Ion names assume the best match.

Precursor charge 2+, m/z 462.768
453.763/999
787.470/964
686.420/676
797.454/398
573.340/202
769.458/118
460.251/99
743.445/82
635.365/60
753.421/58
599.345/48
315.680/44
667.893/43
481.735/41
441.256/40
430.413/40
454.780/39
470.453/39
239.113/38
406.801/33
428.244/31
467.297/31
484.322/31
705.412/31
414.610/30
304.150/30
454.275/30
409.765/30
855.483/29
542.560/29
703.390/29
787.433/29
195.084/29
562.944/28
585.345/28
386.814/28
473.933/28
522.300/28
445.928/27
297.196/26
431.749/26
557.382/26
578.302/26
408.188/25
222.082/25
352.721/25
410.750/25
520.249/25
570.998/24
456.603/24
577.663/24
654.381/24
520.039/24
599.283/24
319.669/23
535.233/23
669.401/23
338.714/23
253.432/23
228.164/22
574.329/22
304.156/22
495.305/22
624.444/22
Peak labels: 239.113 = b2; 304.150 = y3; 453.763 = p-18^2; 460.251 = y4; 484.322 = TLIR internal; 573.340 = y5; 669.401 = y6-17; 686.420 = y6; 705.412 = b6-17; 769.458 = y7-18; 787.470 = y7
Matches:
- HTLIRTPS	99%
PTMs: none
Molecular formula: C40H69N13O12
Intensity explained: 62%
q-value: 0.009
Protein's organism: Mus musculus
Order not fixed by the main ion series: T6-S8

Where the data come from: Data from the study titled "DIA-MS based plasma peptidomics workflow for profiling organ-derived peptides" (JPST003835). Species of origin: Mus musculus. Experimental condition: material: cerebellum; extract: endogenous peptide extract. The spectra come from peptides that were not subjected to protease digestion. Acquisition was done on timsTOF HT.